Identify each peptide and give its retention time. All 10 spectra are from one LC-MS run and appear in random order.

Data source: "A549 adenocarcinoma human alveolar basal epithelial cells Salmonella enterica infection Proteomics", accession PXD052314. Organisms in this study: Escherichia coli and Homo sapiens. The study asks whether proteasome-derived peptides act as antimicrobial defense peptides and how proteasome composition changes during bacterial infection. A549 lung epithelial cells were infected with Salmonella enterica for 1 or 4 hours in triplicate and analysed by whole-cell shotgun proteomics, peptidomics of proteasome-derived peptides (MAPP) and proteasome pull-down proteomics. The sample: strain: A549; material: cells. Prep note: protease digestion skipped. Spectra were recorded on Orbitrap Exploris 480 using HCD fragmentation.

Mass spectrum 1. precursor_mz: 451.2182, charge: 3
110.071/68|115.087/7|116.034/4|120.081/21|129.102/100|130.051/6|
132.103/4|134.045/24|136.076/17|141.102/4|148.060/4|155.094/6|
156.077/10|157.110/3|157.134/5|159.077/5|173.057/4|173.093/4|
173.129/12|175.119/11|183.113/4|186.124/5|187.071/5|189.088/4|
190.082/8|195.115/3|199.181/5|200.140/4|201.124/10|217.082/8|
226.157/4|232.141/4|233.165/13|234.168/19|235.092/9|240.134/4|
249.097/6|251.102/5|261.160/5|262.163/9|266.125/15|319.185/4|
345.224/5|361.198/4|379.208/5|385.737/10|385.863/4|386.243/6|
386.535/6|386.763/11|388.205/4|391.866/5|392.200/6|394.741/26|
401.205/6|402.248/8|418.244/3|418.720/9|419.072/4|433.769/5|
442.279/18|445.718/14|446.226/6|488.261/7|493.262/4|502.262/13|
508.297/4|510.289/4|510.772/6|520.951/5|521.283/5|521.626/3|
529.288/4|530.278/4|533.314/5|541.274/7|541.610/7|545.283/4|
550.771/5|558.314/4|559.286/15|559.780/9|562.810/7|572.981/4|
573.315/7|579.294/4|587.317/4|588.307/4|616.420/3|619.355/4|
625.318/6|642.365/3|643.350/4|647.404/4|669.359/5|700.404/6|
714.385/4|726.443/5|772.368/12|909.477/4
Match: HQLKMHDLNTD, almost certain, 99%
Peak identities: 110.07 [immonium H], 116.03 [y1-H2O+], 134.05 [y1+], 217.08 [y2-H2O+], 235.09 [y2+], 249.10 [b2-NH3+], 266.13 [b2+], 361.20 [b3-H2O+], 379.21 [b3+], 388.21 [b6++], 445.72 [b7++], 502.26 [b8++], 510.29 [int(LKMH)], 550.77 [b9-NH3++], 559.29 [b9++]
RT: 22.8 min

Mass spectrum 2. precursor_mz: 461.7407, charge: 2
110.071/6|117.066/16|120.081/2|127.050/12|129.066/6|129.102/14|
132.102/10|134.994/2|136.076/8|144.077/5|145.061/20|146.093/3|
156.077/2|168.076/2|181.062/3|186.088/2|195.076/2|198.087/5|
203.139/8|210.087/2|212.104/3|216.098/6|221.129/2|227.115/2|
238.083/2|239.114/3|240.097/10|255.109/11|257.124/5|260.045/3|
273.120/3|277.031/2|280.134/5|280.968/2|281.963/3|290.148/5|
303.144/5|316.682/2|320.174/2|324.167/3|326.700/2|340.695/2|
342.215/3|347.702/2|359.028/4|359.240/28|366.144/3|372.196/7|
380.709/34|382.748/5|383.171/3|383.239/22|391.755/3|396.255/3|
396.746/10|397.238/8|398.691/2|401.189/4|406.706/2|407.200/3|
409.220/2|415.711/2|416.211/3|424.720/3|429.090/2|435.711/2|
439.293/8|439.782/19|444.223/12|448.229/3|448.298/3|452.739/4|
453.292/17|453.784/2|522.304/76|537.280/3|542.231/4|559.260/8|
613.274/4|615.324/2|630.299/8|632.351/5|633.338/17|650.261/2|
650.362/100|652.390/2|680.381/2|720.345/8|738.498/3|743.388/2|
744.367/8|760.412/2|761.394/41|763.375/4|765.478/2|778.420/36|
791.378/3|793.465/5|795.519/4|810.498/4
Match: GSQQYRAL, almost certain, 99%
Peak identities: 117.07 [a2+], 127.05 [b2-H2O+], 132.10 [y1+], 136.08 [immonium Y], 145.06 [b2+], 198.09 [int(SQ-H2O)], 203.14 [y2+], 216.10 [int(SQ)], 255.11 [b3-H2O+], 257.12 [int(QQ)], 273.12 [b3+], 320.17 [int(YR)], 342.22 [y3-NH3+], 359.24 [y3+], 383.17 [b4-H2O+], 424.72 [y7-NH3++], 448.23 [int(QYR)], 452.74 [precursor-H2O++], 522.30 [y4+], 633.34 [y5-NH3+], 650.36 [y5+], 720.35 [b6+], 761.39 [y6-NH3+], 778.42 [y6+], 791.38 [b7+]
RT: 24.9 min

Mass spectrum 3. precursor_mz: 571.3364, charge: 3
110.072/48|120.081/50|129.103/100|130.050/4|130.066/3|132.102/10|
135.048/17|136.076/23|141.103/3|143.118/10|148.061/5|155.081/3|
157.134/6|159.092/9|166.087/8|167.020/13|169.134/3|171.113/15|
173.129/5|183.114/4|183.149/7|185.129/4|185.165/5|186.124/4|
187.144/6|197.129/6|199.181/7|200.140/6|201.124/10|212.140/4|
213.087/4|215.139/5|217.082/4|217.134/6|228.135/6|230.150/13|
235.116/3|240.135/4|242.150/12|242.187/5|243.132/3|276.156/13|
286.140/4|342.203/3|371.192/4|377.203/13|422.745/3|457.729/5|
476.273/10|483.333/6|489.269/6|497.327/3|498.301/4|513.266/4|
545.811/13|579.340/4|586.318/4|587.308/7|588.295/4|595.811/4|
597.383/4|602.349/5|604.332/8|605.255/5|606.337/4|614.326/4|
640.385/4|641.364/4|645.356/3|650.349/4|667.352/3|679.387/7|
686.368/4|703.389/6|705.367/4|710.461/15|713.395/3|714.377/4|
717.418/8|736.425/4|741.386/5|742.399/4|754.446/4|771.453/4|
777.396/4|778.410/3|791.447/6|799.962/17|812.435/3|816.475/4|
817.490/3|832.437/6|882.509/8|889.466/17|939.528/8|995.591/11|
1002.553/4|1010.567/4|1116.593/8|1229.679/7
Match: IGALKLNIGDLQVTKE, almost certain, 99%
Peak identities: 130.05 [y1-H2O+], 143.12 [a2+], 148.06 [y1+], 171.11 [b2+], 242.15 [b3+], 276.16 [y2+], 286.14 [int(IGD)], 377.20 [y3+], 476.27 [y4+], 483.33 [b5+], 498.30 [b10++], 586.32 [y5-H2O+], 587.31 [y5-NH3+], 604.33 [y5+], 606.34 [y11-H2O++], 679.39 [y12++], 710.46 [b7+], 717.42 [y6+], 771.45 [y14++], 791.45 [y15-NH3++], 799.96 [y15++], 832.44 [y7+], 889.47 [y8+], 995.59 [b10+], 1002.55 [y9+], 1116.59 [y10+], 1229.68 [y11+]
RT: 64.6 min

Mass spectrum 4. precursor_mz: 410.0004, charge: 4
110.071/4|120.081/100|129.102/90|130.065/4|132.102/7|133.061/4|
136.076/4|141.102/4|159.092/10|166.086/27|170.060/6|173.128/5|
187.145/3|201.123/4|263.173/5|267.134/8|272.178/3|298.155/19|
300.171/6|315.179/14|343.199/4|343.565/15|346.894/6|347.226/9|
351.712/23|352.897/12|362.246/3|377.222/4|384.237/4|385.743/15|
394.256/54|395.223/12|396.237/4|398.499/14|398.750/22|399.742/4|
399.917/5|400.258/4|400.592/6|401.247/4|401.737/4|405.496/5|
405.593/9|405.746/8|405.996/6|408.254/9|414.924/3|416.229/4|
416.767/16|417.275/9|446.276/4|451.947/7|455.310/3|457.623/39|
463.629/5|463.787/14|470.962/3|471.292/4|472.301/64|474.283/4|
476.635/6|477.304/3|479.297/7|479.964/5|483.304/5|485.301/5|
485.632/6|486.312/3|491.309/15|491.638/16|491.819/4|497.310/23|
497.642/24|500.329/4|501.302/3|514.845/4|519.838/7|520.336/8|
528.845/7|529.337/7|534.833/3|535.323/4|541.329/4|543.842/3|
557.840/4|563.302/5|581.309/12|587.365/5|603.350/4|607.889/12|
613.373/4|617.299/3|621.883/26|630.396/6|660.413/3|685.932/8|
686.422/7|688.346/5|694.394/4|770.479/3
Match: KRRFNIKLWKTF, almost certain, 99%
Peak identities: 120.08 [immonium F], 159.09 [immonium W], 166.09 [y1+], 267.13 [y2+], 272.18 [int(LW-CO)], 300.17 [int(LW)], 315.18 [int(WK)], 343.20 [b5-NH3++], 351.71 [b5++], 352.90 [b8+++], 377.22 [y3-H2O+], 399.74 [b6-NH3++], 405.50 [precursor-H2O++++], 405.75 [precursor-NH3++++], 406.00 [precursor-NH3++++ 13C], 408.25 [b6++], 414.92 [b9+++], 416.23 [int(WKT)], 457.62 [b10+++], 463.79 [b7-NH3++], 472.30 [b7++], 491.31 [b11+++], 519.84 [b8-H2O++], 520.34 [b8-H2O++ 13C], 528.85 [b8++], 563.30 [y4-H2O+], 581.31 [y4+], 613.37 [b9-NH3++], 621.88 [b9++], 685.93 [b10++], 694.39 [y5+]
RT: 43.8 min

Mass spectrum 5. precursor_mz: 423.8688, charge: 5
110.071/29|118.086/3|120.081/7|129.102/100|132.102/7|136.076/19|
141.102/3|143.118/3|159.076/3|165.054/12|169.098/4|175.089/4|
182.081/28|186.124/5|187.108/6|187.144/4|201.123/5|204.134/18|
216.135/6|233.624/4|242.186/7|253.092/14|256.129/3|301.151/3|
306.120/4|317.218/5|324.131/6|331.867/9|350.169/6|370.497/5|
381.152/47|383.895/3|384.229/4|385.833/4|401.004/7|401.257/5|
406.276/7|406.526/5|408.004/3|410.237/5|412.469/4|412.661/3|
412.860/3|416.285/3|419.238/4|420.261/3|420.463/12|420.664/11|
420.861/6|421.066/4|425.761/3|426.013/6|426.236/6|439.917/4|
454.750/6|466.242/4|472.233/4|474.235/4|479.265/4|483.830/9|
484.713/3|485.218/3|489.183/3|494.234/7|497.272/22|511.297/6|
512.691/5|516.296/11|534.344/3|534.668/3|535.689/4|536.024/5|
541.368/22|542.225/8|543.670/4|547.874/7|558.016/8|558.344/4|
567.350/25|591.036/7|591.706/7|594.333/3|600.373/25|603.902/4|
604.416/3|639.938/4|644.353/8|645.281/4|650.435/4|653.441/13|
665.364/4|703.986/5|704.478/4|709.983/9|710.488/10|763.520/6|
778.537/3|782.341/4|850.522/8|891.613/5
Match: HDAGISKKAIKLRPIAVIKG, almost certain, 99%
Peak identities: 110.07 [immonium H], 186.12 [y2-H2O+], 187.11 [y2-NH3+], 204.13 [y2+], 253.09 [b2+], 306.12 [b3-H2O+], 317.22 [y3+], 324.13 [b3+], 381.15 [b4+], 383.90 [b11+++], 384.23 [b11+++ 13C], 416.29 [y4+], 419.24 [b8++], 420.26 [precursor-H2O^5], 420.46 [precursor-NH3^5], 420.66 [precursor-NH3^5 13C], 420.86 [precursor-NH3^5 13C2], 421.07 [precursor-NH3^5 13C3], 454.75 [b9++], 466.24 [a5+], 483.83 [y9++], 494.23 [b5+], 511.30 [b10++], 541.37 [y15+++], 543.67 [b15+++], 547.87 [y10++], 567.35 [b16+++], 600.37 [b17+++], 604.42 [y11++], 639.94 [y12++], 703.99 [y13++], 850.52 [b16++]
RT: 38.6 min

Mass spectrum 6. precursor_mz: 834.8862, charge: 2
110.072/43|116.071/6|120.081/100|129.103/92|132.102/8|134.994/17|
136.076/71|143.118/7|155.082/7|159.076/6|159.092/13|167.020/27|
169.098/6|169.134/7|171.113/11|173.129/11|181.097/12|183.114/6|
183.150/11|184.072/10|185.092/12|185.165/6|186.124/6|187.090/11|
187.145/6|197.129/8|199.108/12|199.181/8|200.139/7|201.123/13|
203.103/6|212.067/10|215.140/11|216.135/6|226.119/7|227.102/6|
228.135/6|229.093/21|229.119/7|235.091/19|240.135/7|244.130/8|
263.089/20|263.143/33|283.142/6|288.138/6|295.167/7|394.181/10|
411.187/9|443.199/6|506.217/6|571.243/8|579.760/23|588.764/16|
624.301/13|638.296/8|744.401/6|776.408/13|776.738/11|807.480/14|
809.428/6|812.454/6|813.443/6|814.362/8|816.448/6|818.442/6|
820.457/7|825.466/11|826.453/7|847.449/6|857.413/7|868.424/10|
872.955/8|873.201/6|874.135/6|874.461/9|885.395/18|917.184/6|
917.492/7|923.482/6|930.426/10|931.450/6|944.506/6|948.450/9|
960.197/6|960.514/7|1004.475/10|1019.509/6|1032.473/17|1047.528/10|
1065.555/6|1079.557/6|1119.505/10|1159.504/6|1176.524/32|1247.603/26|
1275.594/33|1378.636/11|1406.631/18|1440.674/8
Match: NNPSRMNAFSGVMML, almost certain, 99%
Peak identities: 120.08 [immonium F], 132.10 [y1+], 212.07 [b2-NH3+], 226.12 [int(SGV-H2O)], 229.09 [b2+], 244.13 [int(SGV)], 263.14 [y2+], 288.14 [int(GVM)], 394.18 [y3+], 443.20 [b8++], 579.76 [b11-H2O++], 588.76 [b11++], 638.30 [b12++], 814.36 [b7+], 885.40 [b8+], 1004.48 [a9+], 1032.47 [b9+], 1119.51 [b10+], 1159.50 [b11-NH3+], 1176.52 [b11+], 1247.60 [a12+], 1275.59 [b12+], 1378.64 [a13+], 1406.63 [b13+], 1440.67 [y13+]
RT: 75.0 min

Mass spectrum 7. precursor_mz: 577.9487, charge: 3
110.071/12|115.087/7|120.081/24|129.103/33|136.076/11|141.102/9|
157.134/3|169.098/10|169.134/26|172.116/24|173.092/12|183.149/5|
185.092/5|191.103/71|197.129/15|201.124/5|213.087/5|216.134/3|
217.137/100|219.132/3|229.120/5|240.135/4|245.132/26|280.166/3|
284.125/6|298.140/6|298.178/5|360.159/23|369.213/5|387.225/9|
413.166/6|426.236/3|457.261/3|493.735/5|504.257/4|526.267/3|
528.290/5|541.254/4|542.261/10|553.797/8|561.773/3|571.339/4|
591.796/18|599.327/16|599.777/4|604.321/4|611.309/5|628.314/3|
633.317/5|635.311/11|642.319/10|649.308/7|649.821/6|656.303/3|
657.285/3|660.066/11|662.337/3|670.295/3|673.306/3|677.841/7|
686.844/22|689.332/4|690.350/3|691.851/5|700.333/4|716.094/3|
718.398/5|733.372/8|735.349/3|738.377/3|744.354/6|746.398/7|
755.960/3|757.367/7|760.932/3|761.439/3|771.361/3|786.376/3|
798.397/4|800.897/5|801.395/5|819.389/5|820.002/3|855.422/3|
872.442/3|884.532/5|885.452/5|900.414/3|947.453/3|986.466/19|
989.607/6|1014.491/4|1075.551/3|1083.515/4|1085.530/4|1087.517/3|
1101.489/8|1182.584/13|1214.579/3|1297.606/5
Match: MLDPAEKDEKGMPVTA, almost certain, 99%
Peak identities: 173.09 [y2-H2O+], 191.10 [y2+], 217.14 [a2+], 245.13 [b2+], 280.17 [int(PVT-H2O)], 284.13 [int(DPA)], 298.14 [int(PAE)], 298.18 [int(PVT)], 360.16 [b3+], 369.21 [y4-H2O+], 387.23 [y4+], 413.17 [int(DPAE)], 426.24 [int(PAEK)], 657.29 [b6+], 673.31 [b12++], 677.84 [y13-H2O++], 686.84 [y13++], 735.35 [y14-H2O++], 744.35 [y14++], 771.36 [b14++], 800.90 [y15++], 801.40 [y15++ 13C], 900.41 [b8+], 947.45 [y9+], 1075.55 [y10+], 1214.58 [b11+]
RT: 40.5 min

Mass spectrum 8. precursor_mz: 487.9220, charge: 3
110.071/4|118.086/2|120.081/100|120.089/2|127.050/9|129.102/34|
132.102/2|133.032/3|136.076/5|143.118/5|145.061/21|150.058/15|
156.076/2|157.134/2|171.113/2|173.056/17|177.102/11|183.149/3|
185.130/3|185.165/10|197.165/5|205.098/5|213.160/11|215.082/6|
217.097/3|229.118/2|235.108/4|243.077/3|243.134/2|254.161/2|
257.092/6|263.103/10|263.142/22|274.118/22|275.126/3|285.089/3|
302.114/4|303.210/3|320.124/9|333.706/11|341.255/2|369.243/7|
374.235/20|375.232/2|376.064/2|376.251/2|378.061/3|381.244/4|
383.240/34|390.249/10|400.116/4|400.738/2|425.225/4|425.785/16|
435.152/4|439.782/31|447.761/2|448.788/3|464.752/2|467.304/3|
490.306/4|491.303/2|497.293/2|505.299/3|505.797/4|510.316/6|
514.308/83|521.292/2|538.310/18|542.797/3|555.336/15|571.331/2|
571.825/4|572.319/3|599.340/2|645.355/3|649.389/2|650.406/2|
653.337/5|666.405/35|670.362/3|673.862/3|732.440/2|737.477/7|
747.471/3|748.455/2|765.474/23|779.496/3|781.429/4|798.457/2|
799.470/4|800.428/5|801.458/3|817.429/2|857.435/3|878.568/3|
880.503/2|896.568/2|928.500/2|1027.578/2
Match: DGFDPRGNIKVLM, almost certain, 99%
Peak identities: 120.08 [immonium F], 145.06 [a2+], 150.06 [y1+], 173.06 [b2+], 263.14 [y2+], 302.11 [b3-H2O+], 320.12 [b3+], 341.26 [int(IKV)], 425.23 [int(PRGN)], 435.15 [b4+], 490.31 [y4+], 505.80 [y9-NH3++], 514.31 [y9++], 538.31 [int(PRGNI)], 571.83 [y10++], 645.36 [y11++], 666.41 [int(PRGNIK)], 673.86 [y12++]
RT: 61.7 min

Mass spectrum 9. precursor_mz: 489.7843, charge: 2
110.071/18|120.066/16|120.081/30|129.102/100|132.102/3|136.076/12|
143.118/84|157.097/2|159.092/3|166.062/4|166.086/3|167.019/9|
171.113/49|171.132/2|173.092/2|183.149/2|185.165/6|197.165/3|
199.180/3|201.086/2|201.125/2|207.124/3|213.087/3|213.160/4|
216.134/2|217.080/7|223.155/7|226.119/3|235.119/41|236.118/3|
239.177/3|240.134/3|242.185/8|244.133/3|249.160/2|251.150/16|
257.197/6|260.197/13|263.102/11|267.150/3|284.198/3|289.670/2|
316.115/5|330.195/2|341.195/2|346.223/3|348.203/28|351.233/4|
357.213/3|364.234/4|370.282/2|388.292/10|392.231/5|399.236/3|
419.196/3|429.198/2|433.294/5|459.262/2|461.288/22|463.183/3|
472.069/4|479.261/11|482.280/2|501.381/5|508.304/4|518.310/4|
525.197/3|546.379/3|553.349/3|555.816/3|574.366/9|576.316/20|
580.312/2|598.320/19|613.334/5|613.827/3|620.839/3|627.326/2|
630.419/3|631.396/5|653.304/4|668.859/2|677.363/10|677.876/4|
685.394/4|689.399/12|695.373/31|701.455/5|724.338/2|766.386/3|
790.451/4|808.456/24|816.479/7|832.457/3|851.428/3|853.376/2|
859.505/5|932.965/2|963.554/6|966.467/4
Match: AVLPHILDT, almost certain, 99%
Peak identities: 110.07 [immonium H], 120.07 [y1+], 143.12 [a2+], 171.11 [b2+], 217.08 [y2-H2O+], 284.20 [b3+], 348.20 [int(LPH)], 364.23 [int(HIL)], 461.29 [int(LPHI)], 479.26 [int(HILD)], 518.31 [b5+], 576.32 [int(PHILD)], 580.31 [y5-H2O+], 598.32 [y5+], 631.40 [b6+], 677.36 [y6-H2O+], 695.37 [y6+], 790.45 [y7-H2O+], 808.46 [y7+], 859.51 [b8+]
RT: 59.4 min

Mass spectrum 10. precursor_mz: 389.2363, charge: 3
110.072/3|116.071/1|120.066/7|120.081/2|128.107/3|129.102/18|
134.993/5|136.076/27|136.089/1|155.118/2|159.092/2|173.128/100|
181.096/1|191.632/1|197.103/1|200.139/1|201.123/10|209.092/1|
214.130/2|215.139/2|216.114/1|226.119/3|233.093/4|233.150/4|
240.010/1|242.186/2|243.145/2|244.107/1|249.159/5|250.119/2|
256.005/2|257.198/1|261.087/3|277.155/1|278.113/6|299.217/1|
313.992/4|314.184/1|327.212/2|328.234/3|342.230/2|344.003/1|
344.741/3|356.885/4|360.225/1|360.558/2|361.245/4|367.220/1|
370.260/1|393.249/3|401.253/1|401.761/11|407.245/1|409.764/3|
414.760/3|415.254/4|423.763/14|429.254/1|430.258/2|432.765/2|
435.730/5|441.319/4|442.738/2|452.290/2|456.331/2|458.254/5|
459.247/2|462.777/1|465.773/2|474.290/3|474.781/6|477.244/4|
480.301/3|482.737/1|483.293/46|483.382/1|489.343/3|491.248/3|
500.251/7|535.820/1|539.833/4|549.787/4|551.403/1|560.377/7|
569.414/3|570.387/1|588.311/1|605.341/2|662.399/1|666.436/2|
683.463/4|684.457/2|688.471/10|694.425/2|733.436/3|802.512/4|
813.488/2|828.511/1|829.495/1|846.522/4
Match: SLYNKAKKLT, almost certain, 99%
Peak identities: 120.07 [y1+], 136.08 [immonium Y], 173.13 [a2+], 200.14 [int(KA)], 201.12 [b2+], 215.14 [y2-H2O+], 233.15 [y2+], 242.19 [int(KL)], 243.15 [int(NK)], 249.16 [int(LY-CO)], 250.12 [int(YN-CO)], 257.20 [int(KK)], 277.16 [int(LY)], 278.11 [int(YN)], 314.18 [int(NKA)], 328.23 [int(KAK)], 344.74 [y6++], 360.23 [y9+++], 361.25 [y3+], 393.25 [y7-NH3++], 401.76 [y7++], 441.32 [int(AKKL)], 456.33 [int(KAKK)], 474.29 [y8-H2O++], 474.78 [y8-NH3++], 477.24 [int(YNKA)], 483.29 [y8++], 489.34 [y4+], 539.83 [y9++], 560.38 [y5+], 588.31 [b5-H2O+], 688.47 [y6+], 802.51 [y7+]
RT: 21.7 min